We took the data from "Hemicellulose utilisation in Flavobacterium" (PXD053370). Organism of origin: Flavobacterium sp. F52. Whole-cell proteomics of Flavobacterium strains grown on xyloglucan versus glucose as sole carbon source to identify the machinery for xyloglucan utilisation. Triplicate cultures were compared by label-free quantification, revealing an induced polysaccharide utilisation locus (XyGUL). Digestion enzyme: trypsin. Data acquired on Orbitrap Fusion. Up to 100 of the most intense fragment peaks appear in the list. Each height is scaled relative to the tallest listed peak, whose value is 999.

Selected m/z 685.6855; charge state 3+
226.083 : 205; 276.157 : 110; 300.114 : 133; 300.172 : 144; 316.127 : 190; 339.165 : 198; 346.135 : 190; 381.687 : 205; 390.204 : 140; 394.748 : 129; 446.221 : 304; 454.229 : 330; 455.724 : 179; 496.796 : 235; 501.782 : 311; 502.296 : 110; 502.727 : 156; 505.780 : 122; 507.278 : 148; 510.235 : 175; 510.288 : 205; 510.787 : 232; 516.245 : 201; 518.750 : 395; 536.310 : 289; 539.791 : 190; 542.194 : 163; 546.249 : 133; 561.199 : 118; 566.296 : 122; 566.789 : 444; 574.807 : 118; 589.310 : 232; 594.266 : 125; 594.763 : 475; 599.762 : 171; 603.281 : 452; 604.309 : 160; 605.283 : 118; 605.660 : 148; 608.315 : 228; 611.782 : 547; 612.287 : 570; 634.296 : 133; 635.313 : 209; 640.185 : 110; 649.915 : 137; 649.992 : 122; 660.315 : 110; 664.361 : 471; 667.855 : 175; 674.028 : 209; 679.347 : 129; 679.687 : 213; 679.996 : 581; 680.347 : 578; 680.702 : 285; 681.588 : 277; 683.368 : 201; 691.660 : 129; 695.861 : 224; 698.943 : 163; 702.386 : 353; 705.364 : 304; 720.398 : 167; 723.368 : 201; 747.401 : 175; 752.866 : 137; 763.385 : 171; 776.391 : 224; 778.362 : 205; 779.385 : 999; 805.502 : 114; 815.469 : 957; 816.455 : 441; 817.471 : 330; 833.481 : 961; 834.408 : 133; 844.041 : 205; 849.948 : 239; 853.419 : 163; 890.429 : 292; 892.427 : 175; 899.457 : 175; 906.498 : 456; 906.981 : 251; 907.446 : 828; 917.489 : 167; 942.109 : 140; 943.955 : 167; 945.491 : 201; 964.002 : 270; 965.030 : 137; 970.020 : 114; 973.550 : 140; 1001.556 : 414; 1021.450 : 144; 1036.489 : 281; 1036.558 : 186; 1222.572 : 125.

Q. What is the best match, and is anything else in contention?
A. ENILHLLWEQDQFLEK (confidence 99%)

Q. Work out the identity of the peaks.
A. y6+ (779.385) | b7+ (833.481) | b7-H2O+ (815.469) | y7+ (907.446) | y9++ M+1 (612.287) | y9++ (611.782) | y5+ (664.361) | y14++ (906.498) | y9-NH3++ (603.281) | b7-NH3+ (816.455) | b8-H2O+ (1001.556) | y8++ (518.750) | b6-H2O+ (702.386) | y7++ (454.229) | b8-NH3++ (501.782) | y7-NH3+ (890.429) | y4+ (536.310) | y8+ (1036.489) | y13++ (849.948) | b8++ M+1 (510.787) | b5-H2O+ (589.310) | p-H2O+++ (679.687) | b2-H2O+ (226.083) | y6-NH3++ (381.687) | b8++ (510.288) | b3-H2O+ (339.165) | WE internal (316.127) | y8-NH3++ (510.235) | b6+ (720.398) | LW internal (300.172) | y6++ (390.204) | y9+ (1222.572) | b9-NH3++ (566.296) | b9++ (574.807) | y2+ (276.157)

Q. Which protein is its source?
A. Prolyl tripeptidyl peptidase (ptpA_3, A0AAC9D2F6, Flavobacterium anhuiense), residues 784 to 799 (shared; other genes: 2).